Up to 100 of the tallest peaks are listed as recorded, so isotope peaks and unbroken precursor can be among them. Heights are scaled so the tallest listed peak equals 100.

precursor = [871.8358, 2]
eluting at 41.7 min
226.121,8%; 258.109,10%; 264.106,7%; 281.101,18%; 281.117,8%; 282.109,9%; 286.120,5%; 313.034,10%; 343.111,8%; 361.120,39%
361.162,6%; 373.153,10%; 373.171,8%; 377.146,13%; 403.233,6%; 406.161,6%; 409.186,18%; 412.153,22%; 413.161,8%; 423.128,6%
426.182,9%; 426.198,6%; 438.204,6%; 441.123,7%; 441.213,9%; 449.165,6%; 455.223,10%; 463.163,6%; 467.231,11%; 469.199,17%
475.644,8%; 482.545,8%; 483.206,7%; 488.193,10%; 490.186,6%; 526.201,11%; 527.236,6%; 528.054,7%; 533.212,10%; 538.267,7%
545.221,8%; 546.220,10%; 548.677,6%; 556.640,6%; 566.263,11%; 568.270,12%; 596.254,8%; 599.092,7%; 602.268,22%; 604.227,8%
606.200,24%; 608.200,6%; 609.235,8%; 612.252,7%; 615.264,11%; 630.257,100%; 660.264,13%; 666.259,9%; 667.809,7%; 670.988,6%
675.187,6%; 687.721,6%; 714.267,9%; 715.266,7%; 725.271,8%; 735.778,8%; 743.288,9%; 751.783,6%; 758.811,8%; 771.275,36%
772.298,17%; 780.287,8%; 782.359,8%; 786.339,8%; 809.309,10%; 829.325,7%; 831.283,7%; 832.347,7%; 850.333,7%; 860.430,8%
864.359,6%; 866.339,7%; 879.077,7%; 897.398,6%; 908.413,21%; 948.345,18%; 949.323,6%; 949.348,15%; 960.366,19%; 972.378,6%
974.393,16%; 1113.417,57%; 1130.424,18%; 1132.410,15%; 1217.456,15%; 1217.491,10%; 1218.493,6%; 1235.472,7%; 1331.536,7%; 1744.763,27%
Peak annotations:
y2 +DF 281.117
y3 +M 412.153
y5 +GG 526.201
y7 +GM 714.267
y8 +G 771.275
y12 1113.417
b3 +DAA 258.109
b5 +PA 426.198
b7 +GM[Oxidation] 630.257
b11 972.378
b14 +GGM 1217.491
b16 +GG 1331.536
b7-CH4SO 566.263
b7-H2O 612.252
PAG internal 226.121
GGMD internal 361.120
PAGM[Oxidation] internal 373.153
y7 13C 715.266
b14 13C 1218.493
Top hit: DAAPAGM[Oxidation]PGGMGGMGGMDF [high, 99%]
Formula: C70H107N19O25S4 | Precursor error: +0.1 ppm | Matched intensity: 32% | Cleavages seen: 8 of 18 | Source protein: Chaperonin GroEL (groEL, P0CB35) | Protein's organism: Brucella abortus | Residues whose order the peaks leave open: D1-A3, P4-A5, G6-M7, P8-M11, G13-M14, D18-F19

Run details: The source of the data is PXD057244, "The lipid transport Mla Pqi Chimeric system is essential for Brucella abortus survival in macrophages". Organism: Brucella abortus. The sample: material: cell lysate; extract: Strep-tag affinity pull-down of MpcA (MagStrep XT beads). Enzyme: trypsin. The data come from timsTOF Pro.